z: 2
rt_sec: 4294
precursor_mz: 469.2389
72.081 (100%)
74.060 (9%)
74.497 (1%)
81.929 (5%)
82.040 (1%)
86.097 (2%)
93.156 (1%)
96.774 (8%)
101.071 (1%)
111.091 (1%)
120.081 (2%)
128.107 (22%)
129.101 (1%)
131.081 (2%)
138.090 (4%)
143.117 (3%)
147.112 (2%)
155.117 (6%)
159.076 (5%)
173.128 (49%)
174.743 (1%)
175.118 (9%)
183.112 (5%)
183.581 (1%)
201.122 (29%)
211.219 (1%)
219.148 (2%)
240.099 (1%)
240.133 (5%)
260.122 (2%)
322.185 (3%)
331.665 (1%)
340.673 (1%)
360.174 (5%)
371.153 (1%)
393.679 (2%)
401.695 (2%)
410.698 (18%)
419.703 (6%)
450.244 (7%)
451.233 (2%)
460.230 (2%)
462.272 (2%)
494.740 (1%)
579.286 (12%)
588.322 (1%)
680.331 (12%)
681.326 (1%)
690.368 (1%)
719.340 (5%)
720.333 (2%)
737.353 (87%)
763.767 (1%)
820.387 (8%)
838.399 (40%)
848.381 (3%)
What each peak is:
175.118,y1
322.185,y2
450.244,y3
579.286,y4
680.331,y5
340.673,y5²⁺
737.353,y6
838.399,y7
419.703,y7²⁺
201.122,b2
331.665,y5-H2O²⁺
719.340,y6-H2O
720.333,y6-NH3
360.174,y6-H2O²⁺
820.387,y7-H2O
410.698,y7-H2O²⁺
183.112,b2-H2O
240.133,b3-H2O
173.128,a2
460.230,precursor-H2O²⁺
131.081,internal-TG-CO
159.076,internal-TG
260.122,internal-TGT
72.081,immonium V
74.060,immonium T
101.071,immonium Q
120.081,immonium F
Assignment: VTGTEQFR
Posterior probability: 99%
Mods: none
Theoretical neutral mass: 936.4665 Da
Share of listed intensity explained: 84%
Bonds covered: 7 of 7
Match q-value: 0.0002
Precursor neutral mass: 936.463 Da
Stretches of unproven order: none

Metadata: The sample: organism: Synechococcus; treatment: cyanophage infection. The proteins had been digested by trypsin. The spectra come from Q Exactive, and fragmentation was by HCD.